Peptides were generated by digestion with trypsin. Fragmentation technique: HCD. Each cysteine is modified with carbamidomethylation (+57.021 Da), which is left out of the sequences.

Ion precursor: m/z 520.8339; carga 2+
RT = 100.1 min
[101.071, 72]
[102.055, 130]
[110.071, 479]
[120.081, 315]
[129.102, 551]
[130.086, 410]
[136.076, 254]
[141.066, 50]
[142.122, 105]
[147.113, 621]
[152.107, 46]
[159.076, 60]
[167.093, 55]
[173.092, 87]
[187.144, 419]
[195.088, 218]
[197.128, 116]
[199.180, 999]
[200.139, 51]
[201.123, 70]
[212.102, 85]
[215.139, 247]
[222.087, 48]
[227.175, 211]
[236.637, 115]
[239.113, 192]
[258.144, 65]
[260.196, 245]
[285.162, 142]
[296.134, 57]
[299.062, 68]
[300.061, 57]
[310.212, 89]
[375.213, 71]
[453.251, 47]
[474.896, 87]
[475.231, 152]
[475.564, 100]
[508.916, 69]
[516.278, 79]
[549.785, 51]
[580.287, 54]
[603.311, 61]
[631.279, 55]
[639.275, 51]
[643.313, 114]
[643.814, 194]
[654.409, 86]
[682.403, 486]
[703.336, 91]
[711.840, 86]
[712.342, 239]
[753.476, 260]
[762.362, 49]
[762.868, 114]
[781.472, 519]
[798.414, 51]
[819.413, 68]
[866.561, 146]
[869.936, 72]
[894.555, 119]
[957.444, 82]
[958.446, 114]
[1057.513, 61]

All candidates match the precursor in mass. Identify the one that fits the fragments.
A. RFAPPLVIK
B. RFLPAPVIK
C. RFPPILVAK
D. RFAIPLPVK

Answer: A

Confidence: confident, 99%
Fragment matches:
m/z 120.081: F immonium
m/z 129.102: y_1-H2O
m/z 130.086: y_1-NH3
m/z 147.113: y_1
m/z 236.637: b_4²⁺
m/z 260.196: y_2
m/z 285.162: b_5²⁺
m/z 310.212: internal-PLV
m/z 375.213: b_3
m/z 654.409: a_6
m/z 682.403: b_6
m/z 753.476: a_7
m/z 781.472: b_7
m/z 866.561: a_8
m/z 894.555: b_8